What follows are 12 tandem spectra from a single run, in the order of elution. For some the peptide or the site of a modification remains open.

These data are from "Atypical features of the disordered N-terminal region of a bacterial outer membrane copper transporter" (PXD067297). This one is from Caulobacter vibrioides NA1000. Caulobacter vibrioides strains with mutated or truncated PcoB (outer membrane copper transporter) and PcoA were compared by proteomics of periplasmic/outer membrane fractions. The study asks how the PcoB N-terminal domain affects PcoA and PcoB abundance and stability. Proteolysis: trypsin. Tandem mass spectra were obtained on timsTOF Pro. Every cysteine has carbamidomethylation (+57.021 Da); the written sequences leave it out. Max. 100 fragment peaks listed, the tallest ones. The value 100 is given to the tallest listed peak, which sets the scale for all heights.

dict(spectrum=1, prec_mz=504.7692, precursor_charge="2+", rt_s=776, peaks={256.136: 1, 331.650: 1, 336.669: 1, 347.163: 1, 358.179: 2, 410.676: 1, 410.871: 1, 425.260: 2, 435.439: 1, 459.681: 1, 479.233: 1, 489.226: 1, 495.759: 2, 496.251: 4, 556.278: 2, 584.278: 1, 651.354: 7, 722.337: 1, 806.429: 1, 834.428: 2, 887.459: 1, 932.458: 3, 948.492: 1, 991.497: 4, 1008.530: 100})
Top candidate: NSRPEHIR
Certainty: 35%
Close rivals: another sequence or form (65%)
Fragment matches: {"425.260": "y3", "651.354": "y5", "358.179": "b3", "584.278": "b5", "834.428": "b7", "556.278": "a5", "806.429": "a7", "495.759": "prec-H2O²⁺", "496.251": "prec-NH3²⁺", "1008.530": "prec"}

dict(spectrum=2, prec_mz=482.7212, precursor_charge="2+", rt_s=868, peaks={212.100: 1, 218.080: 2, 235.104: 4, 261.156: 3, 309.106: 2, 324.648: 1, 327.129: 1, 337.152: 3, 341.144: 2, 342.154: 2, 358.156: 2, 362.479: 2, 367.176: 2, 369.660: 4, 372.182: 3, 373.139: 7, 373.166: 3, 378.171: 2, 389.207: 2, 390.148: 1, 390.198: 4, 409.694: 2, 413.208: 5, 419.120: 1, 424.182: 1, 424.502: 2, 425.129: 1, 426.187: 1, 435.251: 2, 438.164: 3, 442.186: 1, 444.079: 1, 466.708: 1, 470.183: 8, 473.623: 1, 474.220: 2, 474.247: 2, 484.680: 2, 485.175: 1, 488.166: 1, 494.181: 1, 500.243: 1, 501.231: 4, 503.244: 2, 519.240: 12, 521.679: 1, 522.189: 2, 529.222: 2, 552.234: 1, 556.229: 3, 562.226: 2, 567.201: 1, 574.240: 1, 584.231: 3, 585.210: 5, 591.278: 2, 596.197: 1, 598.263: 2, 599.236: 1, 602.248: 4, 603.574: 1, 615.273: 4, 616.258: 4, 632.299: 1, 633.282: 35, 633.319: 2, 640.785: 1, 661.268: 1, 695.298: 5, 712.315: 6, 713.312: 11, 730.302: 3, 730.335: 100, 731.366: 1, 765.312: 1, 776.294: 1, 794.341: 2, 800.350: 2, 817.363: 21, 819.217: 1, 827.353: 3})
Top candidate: FSPNEQ[+0.9840]NK
Certainty: 85%
Close rivals: FSPNEQN[+0.9840]K (10%)
Mods: deamidation on Q6; Monoisotopic mass: 963.4298 Da; Share of listed intensity explained: 59%; Protein: Glutamyl endopeptidase (sspA, P0C1U8); Taxon: Staphylococcus aureus
Fragment matches for the first candidate: {"261.156": "y2", "390.198": "y3", "519.240": "y4", "633.282": "y5", "730.335": "y6", "817.363": "y7", "235.104": "b2", "373.166": "y3-NH3", "501.231": "y4-H2O", "615.273": "y5-H2O", "616.258": "y5-NH3", "713.312": "y6-NH3", "212.100": "internal PN", "341.144": "internal PNE", "584.231": "internal PNEQ[+0.9840]N"}

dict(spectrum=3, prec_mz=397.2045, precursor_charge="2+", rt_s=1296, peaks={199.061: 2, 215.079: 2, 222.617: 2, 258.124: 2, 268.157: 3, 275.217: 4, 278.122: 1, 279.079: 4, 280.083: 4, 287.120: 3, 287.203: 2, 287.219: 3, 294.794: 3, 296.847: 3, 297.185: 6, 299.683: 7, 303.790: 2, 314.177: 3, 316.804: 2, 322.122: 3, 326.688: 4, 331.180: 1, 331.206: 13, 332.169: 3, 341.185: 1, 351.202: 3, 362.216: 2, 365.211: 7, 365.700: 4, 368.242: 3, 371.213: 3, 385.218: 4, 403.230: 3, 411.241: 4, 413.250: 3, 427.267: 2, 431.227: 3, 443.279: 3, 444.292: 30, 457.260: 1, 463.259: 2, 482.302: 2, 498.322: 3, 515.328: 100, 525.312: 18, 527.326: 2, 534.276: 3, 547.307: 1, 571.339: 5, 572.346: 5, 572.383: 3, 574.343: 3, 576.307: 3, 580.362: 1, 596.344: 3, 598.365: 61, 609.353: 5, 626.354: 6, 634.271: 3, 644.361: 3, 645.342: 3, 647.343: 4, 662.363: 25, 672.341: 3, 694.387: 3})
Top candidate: MM[+15.9949]ALVGR
Certainty: 95%
Close rivals: none
Mods: oxidation on M2; Monoisotopic mass: 792.3986 Da; Share of listed intensity explained: 56%; Protein: Large ribosomal subunit protein uL1 (rplA, B8H0P3); Taxon: Caulobacter vibrioides
Fragment matches: {"331.206": "y3", "444.292": "y4", "515.328": "y5", "662.363": "y6", "279.079": "b2", "427.267": "y4-NH3", "598.365": "y6-CH4SO", "645.342": "y6-NH3", "322.122": "a3"}

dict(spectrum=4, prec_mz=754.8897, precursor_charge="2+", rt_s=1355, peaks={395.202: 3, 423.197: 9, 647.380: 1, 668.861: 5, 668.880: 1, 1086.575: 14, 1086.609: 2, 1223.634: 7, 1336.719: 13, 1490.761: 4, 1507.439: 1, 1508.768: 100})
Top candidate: GDLHPDQVSQIATK
Certainty: 90%
Close rivals: none
Mods: none; Monoisotopic mass: 1507.7631 Da; Share of listed intensity explained: 95%; Protein: RNA polymerase sigma factor RpoH (rpoH, B8H3C3); Taxon: Caulobacter vibrioides
Fragment matches: {"1086.575": "y10", "1223.634": "y11", "1336.719": "y12", "668.861": "y12²⁺", "423.197": "b4", "395.202": "a4", "1508.768": "prec"}

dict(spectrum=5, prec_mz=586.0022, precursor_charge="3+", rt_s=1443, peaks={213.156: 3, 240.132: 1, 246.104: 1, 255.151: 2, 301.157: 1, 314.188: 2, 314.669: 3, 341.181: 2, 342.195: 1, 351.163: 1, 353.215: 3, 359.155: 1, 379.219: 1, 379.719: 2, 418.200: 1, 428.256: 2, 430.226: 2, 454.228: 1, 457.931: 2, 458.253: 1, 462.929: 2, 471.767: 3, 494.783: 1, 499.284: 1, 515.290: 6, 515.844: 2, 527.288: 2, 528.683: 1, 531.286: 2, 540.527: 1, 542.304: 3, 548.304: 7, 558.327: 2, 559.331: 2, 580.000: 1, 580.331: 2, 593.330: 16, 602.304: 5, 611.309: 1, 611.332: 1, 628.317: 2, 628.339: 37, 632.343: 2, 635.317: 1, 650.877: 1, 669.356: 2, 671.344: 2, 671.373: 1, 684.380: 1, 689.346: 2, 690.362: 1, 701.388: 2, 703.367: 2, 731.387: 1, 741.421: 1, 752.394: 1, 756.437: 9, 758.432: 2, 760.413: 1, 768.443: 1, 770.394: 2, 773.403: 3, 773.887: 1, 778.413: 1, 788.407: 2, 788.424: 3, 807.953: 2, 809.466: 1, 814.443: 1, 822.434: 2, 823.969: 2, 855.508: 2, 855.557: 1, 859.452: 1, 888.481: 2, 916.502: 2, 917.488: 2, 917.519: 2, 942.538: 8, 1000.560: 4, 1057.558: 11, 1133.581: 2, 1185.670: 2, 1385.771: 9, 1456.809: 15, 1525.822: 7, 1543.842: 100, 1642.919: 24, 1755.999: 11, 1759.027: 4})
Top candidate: IVSASIKDSVKPLNER
Certainty: 99%
Close rivals: none
Mods: none; Monoisotopic mass: 1754.9890 Da; Share of listed intensity explained: 73%; Protein: PHB granule-associated protein, phasin2 (CCNA_02242, A0A0H3CBK2); Taxon: Caulobacter vibrioides
Fragment matches: {"418.200": "y3", "531.286": "y4", "628.339": "y5", "314.669": "y5²⁺", "756.437": "y6", "855.508": "y7", "428.256": "y7²⁺", "942.538": "y8", "471.767": "y8²⁺", "1057.558": "y9", "1185.670": "y10", "593.330": "y10²⁺", "1385.771": "y12", "1456.809": "y13", "1543.842": "y14", "1642.919": "y15", "548.304": "y15³⁺", "213.156": "b2", "458.253": "b5", "1000.560": "b10", "611.309": "y5-NH3", "684.380": "y12-H2O²⁺", "1525.822": "y14-H2O", "353.215": "b4-H2O", "580.000": "prec-H2O³⁺", "580.331": "prec-NH3³⁺", "1755.999": "prec", "430.226": "internal KDSV", "454.228": "internal PLNE"}

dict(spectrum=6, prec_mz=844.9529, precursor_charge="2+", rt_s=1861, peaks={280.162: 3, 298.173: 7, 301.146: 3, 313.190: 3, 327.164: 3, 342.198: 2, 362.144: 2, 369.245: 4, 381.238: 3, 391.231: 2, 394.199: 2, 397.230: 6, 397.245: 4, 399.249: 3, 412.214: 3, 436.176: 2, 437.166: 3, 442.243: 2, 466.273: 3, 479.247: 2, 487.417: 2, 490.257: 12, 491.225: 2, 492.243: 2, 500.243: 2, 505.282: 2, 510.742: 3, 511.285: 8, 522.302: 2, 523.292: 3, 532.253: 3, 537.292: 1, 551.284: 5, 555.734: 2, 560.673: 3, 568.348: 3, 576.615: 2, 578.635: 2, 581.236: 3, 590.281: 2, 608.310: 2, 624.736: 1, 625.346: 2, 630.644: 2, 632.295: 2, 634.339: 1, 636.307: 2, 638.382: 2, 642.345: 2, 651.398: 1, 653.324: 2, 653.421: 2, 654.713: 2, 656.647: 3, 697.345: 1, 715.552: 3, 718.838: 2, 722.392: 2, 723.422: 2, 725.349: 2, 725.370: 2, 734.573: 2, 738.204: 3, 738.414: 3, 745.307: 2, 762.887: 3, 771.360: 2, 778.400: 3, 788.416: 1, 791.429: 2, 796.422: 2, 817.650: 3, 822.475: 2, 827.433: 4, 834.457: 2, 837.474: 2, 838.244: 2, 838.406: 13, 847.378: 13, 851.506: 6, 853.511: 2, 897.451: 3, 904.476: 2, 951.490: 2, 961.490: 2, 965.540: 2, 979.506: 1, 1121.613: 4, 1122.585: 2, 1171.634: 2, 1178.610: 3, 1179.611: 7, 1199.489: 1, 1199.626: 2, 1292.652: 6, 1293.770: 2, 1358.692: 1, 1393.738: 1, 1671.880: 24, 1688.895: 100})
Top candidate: PTVVNGGIINAYGTNAK
Certainty: 99%
Close rivals: none
Mods: none; Monoisotopic mass: 1687.8893 Da; Share of listed intensity explained: 47%; Protein: UDP-N-acetylmuramate--L-alanine ligase (murC, B8H086); Taxon: Caulobacter vibrioides
Fragment matches: {"490.257": "y5", "653.324": "y6", "838.406": "y8", "951.490": "y9", "1121.613": "y11", "1178.610": "y12", "1292.652": "y13", "796.422": "y16²⁺", "298.173": "b3", "397.245": "b4", "511.285": "b5", "738.414": "b8", "851.506": "b9", "965.540": "b10", "1199.626": "b12", "636.307": "y6-NH3", "280.162": "b3-H2O", "551.284": "b6-NH3", "608.310": "b7-NH3", "834.457": "b9-NH3", "1688.895": "prec"}

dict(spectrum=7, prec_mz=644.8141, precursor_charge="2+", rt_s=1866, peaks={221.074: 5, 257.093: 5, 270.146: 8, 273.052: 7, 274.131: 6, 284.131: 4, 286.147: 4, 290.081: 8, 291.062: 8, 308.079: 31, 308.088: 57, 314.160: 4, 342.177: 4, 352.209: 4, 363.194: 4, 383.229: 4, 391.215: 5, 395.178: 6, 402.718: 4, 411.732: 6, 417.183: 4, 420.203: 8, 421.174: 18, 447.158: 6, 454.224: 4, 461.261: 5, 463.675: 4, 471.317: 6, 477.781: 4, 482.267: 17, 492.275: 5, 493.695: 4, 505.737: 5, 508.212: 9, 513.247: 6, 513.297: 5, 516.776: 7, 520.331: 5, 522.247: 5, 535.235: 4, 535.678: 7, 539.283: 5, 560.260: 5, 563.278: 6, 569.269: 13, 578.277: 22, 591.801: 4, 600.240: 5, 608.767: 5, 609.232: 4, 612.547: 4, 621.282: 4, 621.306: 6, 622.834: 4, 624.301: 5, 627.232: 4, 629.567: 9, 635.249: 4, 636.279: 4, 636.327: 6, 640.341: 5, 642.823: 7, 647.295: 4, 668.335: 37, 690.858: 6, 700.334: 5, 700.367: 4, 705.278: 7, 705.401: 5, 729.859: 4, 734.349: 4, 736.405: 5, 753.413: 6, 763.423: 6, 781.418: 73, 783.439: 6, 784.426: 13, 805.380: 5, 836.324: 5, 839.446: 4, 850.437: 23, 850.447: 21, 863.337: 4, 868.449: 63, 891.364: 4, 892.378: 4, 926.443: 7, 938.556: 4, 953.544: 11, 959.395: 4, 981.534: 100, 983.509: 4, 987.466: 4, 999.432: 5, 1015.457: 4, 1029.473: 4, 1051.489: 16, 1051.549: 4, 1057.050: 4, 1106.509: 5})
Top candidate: ERPADVISLCE
Certainty: 95%
Close rivals: none
Mods: only the fixed ones; Monoisotopic mass: 1287.6129 Da; Share of listed intensity explained: 48%; Protein: Transcriptional regulatory protein FlbD (flbD, P17899); Taxon: Caulobacter vibrioides
Fragment matches: {"308.088": "y2", "421.174": "y3", "508.212": "y4", "621.282": "y5", "286.147": "b2", "569.269": "b5", "668.335": "b6", "781.418": "b7", "391.215": "b7²⁺", "868.449": "b8", "981.534": "b9", "290.081": "y2-H2O", "763.423": "b7-H2O", "850.437": "b8-H2O", "482.267": "b9-H2O²⁺", "640.341": "a6", "953.544": "a9"}

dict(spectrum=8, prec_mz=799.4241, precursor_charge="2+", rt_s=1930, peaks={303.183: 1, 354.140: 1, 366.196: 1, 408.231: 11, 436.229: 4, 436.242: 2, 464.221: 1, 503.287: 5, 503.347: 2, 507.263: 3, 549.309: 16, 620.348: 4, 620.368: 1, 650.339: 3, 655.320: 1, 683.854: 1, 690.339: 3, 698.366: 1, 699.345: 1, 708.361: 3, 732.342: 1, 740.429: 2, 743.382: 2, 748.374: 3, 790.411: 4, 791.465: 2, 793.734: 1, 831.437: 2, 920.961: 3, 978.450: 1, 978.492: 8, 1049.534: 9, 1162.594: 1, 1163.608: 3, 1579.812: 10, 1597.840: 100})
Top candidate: IANHLAFVNDSLAGR
Certainty: 99%
Close rivals: none
Mods: none; Monoisotopic mass: 1596.8372 Da; Share of listed intensity explained: 78%; Protein: glutathione transferase (CCNA_03185, A0A0H3CBN5); Taxon: Caulobacter vibrioides
Fragment matches: {"303.183": "y3", "503.287": "y5", "831.437": "y8", "978.492": "y9", "1049.534": "y10", "1162.594": "y11", "650.339": "y12²⁺", "436.229": "b4", "549.309": "b5", "620.348": "b6", "683.854": "b13²⁺", "698.366": "y13-H2O²⁺", "408.231": "a4", "790.411": "prec-H2O²⁺", "1597.840": "prec"}

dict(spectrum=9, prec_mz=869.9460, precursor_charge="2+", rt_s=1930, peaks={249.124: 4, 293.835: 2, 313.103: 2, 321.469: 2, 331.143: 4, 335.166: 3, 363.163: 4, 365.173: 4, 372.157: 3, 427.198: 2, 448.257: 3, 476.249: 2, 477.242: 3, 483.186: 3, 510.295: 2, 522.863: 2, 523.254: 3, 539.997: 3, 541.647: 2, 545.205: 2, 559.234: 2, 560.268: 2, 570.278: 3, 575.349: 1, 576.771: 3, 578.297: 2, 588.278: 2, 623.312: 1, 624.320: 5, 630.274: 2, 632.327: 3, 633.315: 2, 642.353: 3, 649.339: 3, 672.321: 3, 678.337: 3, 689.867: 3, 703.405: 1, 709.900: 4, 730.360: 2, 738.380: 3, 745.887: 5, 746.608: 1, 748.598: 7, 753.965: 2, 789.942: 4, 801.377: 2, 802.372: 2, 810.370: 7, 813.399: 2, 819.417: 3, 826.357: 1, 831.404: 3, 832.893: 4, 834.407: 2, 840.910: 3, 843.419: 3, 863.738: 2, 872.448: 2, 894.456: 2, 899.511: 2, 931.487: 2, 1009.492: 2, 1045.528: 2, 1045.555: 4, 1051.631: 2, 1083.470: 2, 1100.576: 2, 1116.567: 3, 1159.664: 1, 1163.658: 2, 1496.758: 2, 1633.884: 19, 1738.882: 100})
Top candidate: TFNLFANNNTTTRPK
Certainty: 90%
Close rivals: none
Mods: none; Monoisotopic mass: 1737.8798 Da; Share of listed intensity explained: 43%; Protein: TonB-dependent receptor (CCNA_03574, A0A0H3CDQ6); Taxon: Caulobacter vibrioides
Fragment matches: {"703.405": "y6", "931.487": "y8", "1045.528": "y9", "1116.567": "y10", "632.327": "y11²⁺", "745.887": "y13²⁺", "819.417": "y14²⁺", "249.124": "b2", "363.163": "b3", "476.249": "b4", "623.312": "b5", "335.166": "a3", "1738.882": "prec"}

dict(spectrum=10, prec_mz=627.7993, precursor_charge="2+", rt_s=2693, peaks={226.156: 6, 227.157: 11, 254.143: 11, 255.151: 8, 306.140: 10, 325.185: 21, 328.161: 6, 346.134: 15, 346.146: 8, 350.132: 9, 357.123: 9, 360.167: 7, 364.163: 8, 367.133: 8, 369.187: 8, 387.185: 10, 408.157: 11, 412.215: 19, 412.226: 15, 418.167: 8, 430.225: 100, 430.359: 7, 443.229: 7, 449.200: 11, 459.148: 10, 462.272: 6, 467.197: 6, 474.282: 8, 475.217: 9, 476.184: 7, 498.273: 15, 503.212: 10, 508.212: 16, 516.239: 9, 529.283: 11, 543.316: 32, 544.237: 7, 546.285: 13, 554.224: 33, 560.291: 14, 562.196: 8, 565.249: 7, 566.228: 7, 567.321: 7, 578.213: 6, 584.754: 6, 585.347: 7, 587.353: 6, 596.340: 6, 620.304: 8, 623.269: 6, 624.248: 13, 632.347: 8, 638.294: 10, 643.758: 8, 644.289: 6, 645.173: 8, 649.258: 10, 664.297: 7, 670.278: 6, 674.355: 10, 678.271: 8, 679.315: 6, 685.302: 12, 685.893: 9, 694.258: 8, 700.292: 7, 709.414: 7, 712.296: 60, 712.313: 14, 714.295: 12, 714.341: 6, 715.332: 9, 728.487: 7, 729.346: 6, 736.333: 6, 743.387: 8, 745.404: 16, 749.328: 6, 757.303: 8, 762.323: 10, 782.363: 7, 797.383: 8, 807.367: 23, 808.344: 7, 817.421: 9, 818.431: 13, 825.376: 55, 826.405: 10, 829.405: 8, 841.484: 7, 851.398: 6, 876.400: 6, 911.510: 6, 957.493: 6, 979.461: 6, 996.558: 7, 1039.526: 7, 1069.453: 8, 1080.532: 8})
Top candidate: DYQSFAIPGVAS
Certainty: 45%
Close rivals: another sequence or form (55%)
Fragment matches: {"430.225": "y5", "543.316": "y6", "712.296": "b6", "825.376": "b7", "979.461": "b9", "412.215": "y5-H2O", "596.340": "y7-H2O", "476.184": "b4-H2O", "807.367": "b7-H2O", "808.344": "b7-NH3", "797.383": "a7"}

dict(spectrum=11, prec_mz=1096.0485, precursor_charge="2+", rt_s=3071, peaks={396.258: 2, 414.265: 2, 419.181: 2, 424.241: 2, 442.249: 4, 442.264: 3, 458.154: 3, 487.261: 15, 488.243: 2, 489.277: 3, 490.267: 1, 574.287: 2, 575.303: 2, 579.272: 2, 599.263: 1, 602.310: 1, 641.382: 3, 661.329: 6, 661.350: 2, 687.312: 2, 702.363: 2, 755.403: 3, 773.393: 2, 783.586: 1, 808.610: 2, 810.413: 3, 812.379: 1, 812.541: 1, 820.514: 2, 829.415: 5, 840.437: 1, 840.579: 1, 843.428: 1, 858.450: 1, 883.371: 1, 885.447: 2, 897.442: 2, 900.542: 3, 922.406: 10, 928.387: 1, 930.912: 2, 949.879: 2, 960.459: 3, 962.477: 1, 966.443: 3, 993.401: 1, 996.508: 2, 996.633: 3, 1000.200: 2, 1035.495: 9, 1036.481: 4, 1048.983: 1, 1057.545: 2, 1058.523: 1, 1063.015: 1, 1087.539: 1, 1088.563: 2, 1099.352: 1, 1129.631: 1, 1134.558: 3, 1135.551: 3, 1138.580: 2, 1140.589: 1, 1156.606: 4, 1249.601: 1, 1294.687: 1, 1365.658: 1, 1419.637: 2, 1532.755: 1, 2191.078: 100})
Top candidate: TVAGLCGLGDLVLTCSSPQSR
Certainty: 99%
Close rivals: none
Mods: only the fixed ones; Monoisotopic mass: 2190.0773 Da; Share of listed intensity explained: 63%; Protein: Glycerol-3-phosphate dehydrogenase [NAD(P)+] (gpsA, P58141); Taxon: Caulobacter vibrioides
Fragment matches: {"487.261": "y4", "574.287": "y5", "661.329": "y6", "922.406": "y8", "1035.495": "y9", "1134.558": "y10", "1532.755": "y14", "960.459": "y18²⁺", "442.264": "b5", "829.415": "b9", "1057.545": "b11", "1156.606": "b12", "1138.580": "b12-H2O", "1087.539": "prec-NH3²⁺", "2191.078": "prec", "1135.551": "y10+i"}

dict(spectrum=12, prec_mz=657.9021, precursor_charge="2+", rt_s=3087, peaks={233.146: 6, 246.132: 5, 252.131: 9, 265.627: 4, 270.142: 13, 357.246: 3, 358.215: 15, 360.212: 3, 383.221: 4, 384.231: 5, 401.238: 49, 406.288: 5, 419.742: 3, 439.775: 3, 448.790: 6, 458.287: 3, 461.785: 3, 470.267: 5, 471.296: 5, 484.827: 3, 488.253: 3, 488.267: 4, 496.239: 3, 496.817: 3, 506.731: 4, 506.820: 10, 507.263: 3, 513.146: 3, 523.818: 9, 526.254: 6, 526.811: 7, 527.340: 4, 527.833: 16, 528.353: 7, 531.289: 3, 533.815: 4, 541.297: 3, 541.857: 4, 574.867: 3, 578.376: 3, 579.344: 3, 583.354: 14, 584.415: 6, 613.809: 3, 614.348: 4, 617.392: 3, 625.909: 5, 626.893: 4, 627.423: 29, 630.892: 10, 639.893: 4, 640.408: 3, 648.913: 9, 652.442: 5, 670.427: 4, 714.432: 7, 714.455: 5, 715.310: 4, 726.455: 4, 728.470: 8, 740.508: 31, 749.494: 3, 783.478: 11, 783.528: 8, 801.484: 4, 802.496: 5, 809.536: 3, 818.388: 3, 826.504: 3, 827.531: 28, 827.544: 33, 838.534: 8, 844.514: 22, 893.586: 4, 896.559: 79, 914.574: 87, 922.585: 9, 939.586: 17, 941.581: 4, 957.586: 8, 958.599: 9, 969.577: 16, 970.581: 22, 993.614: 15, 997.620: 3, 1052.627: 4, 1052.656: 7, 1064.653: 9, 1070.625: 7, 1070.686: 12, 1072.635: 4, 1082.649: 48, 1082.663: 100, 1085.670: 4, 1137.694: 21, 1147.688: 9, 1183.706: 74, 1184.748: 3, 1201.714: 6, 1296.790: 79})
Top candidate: MLLLLGAKLELT
Certainty: 30%
Close rivals: another sequence or form (70%)
Fragment matches: {"233.146": "y2", "844.514": "y8", "957.586": "y9", "1070.686": "y10", "358.215": "b3", "471.296": "b4", "1082.663": "b10", "826.504": "y8-H2O", "939.586": "y9-H2O", "1052.656": "y10-H2O", "527.340": "y10-NH3²⁺", "1064.653": "b10-H2O", "648.913": "prec-H2O²⁺"}